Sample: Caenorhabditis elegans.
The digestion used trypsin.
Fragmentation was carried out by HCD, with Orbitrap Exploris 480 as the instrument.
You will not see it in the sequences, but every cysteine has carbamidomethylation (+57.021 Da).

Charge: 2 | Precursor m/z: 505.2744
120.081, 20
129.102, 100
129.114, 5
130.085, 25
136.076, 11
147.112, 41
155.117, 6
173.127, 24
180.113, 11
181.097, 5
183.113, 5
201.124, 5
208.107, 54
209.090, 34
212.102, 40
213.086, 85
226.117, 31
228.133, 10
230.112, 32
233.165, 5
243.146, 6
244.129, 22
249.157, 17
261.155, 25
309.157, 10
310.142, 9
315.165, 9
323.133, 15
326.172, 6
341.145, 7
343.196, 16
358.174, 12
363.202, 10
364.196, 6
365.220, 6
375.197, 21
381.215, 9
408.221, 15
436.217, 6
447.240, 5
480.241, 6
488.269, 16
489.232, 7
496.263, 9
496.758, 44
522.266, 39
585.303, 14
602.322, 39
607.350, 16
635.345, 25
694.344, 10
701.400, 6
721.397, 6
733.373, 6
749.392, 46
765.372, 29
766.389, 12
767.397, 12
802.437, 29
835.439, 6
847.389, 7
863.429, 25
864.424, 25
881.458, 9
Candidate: QPT[Dehydrated]VNLNNK (leaning, 80%)
Precursor neutral mass: 1008.534 Da
Fragment matches:
147.11 y1 +K
261.16 y2 +N
375.20 y3 +N
602.32 y5 +NL
701.40 y6 +V
226.12 b2 +QP
309.16 b3 +T[Dehydrated]
408.22 b4 +V
522.27 b5 +N
635.35 b6 +L
749.39 b7 +N
863.43 b8 +N
129.10 y1-H2O
130.09 y1-NH3
243.15 y2-H2O
244.13 y2-NH3
358.17 y3-NH3
585.30 y5-NH3
767.40 y7-NH3
208.11 b2-H2O
209.09 b2-NH3
607.35 a6
721.40 a7
835.44 a8
496.26 prec-H2O++
496.76 prec-NH3++
155.12 internal T[Dehydrated]V-CO
181.10 internal PT[Dehydrated]
183.11 internal T[Dehydrated]V
228.13 internal NL